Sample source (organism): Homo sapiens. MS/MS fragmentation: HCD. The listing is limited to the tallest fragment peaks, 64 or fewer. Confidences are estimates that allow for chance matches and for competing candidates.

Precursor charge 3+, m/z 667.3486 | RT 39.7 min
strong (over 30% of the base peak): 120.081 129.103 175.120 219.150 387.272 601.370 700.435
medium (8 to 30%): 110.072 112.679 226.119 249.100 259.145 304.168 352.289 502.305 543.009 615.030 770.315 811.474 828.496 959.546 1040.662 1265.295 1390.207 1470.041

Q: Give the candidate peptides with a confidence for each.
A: GVFVDKEEHMQVVDLVR (very high)

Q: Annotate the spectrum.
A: {"175.120": "y1", "387.272": "y3", "502.305": "y4", "601.370": "y5", "700.435": "y6", "828.496": "y7", "959.546": "y8", "304.168": "b3", "811.474": "y7-NH3", "129.103": "a2", "110.072": "H immonium", "120.081": "F immonium"}

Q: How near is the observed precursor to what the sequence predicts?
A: Taking 667.3472 as the calculated m/z, the error equals +2.1 ppm.

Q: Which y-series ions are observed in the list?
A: y1, y3, y4, y5, y6, y7 and y8.